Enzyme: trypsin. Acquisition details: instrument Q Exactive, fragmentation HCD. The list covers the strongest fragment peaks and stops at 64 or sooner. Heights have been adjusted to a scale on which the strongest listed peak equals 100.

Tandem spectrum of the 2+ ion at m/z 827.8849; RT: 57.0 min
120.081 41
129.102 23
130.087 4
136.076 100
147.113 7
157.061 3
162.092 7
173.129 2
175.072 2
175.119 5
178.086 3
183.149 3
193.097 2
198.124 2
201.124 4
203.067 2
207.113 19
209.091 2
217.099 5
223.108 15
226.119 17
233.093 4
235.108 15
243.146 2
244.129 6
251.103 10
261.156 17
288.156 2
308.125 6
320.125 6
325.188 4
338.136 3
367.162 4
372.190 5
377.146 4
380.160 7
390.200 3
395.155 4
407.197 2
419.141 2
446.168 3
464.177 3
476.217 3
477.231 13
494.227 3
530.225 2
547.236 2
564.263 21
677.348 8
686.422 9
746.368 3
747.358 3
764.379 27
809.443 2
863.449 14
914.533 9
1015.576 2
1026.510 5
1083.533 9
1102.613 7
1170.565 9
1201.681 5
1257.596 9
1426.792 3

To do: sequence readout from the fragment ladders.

Given a precursor m/z of 827.8849 and a charge of 2+, the neutral mass equals 1653.755 Da.

The y-ion series, read from the C-terminus, with a start of 19.018 (water plus a proton):
y1 147.113: +128.095 = K
y2 261.156: +114.043 = N
y3 390.200: +129.044 = E
y4 477.231: +87.031 = S
y5 564.263: +87.032 = S
y6 677.348: +113.085 = L/I
y7 764.379: +87.031 = S
y8 863.449: +99.070 = V
y9 1026.510: +163.061 = Y
y10 1083.533: +57.023 = G
y11 1170.565: +87.032 = S
y12 1257.596: +87.031 = S
Whole peptide (MH+) minus the last y ion: 397.17 = an unread stretch

These singly charged ions give only part of the sequence: [397.17]SSGYVSLSSENK. L stands for leucine or isoleucine, which have the same mass.

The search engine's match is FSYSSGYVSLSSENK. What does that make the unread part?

397.17: FSY, 397.164 by calculation
Its calculated mass is 1653.752 Da, and the precursor gives 1653.755.

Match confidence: 0.99
Peak identities: 136.076 imm Y | 120.081 imm F | 764.379 y7 | 129.102 y1-H2O | 564.263 y5 | 207.113 a2 | 261.156 y2 | 235.108 b2 | 223.108 SY-CO internal | 863.449 y8 | 477.231 y4 | 251.103 SY internal | 1257.596 y12 | 1170.565 y11 | 1083.533 y10 | 677.348 y6 | 380.160 b3-H2O | 147.113 y1 | 320.125 SYS-H2O internal | 244.129 y2-NH3 | 308.125 SGY internal | 217.099 b2-H2O | 372.190 y3-H2O | 1026.510 y9 | 130.087 y1-NH3 | 201.124 SL internal | 233.093 SY-H2O internal | 395.155 YSSG internal | 338.136 SYS internal | 157.061 SS-H2O internal | 390.200 y3 | 747.358 y7-NH3 | 746.368 y7-H2O | 175.072 SS internal | 243.146 y2-H2O | 547.236 y5-NH3 | 288.156 SLS internal | 173.129 SL-CO internal